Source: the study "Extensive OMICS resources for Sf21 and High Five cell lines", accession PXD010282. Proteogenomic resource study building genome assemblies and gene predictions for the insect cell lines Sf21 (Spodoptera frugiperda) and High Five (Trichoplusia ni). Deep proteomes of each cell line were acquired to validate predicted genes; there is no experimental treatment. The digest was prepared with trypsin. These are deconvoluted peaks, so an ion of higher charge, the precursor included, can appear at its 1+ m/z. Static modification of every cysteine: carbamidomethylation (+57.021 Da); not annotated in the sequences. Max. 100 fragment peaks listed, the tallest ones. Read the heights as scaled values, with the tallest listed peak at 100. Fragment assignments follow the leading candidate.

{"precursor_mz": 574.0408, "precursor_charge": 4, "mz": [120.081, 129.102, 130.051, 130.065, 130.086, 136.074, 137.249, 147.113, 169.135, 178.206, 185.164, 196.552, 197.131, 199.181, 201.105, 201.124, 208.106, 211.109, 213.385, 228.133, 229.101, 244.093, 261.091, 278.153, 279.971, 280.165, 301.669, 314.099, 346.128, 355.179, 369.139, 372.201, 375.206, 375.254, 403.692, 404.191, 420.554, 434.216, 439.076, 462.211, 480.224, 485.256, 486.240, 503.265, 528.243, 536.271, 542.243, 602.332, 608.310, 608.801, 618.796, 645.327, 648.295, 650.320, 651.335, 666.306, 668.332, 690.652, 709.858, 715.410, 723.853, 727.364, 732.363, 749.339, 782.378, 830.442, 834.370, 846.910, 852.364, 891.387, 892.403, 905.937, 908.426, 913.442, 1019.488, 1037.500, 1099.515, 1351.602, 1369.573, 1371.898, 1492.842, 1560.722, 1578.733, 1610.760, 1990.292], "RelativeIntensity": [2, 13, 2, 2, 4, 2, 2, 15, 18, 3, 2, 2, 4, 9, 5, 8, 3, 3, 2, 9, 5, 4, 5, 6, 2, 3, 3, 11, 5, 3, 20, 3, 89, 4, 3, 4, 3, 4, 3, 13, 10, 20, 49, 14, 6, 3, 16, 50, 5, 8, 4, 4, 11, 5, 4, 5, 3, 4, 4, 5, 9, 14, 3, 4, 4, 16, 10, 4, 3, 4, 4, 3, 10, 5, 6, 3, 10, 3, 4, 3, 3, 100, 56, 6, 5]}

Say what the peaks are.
{"147.113": "y1 +K", "278.153": "y2 +M", "375.206": "y3 +P", "503.265": "y4 +Q", "602.332": "y5 +V", "301.669": "y5^2+", "715.410": "y6 +I", "830.442": "y7 +D", "244.093": "b2 +EN", "480.224": "b4 +VH", "666.306": "b5 +W", "852.364": "b6 +W", "1037.500": "b8 +GK", "732.363": "b12^2+", "1578.733": "b13 +D", "129.102": "y1-H2O", "130.086": "y1-NH3", "485.256": "y4-H2O", "486.240": "y4-NH3", "462.211": "b4-H2O", "648.295": "b5-H2O", "834.370": "b6-H2O", "891.387": "b7-H2O", "1019.488": "b8-H2O", "608.310": "b10-H2O^2+", "608.801": "b10-NH3^2+", "723.853": "b12-NH3^2+", "1560.722": "b13-H2O", "201.105": "int PM-CO", "201.124": "int VT", "228.133": "int VQ", "229.101": "int PM", "372.201": "int WGK", "542.243": "int PVTED"}

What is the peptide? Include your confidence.
ENVHWWGKPVTEDIVQPMK (99%)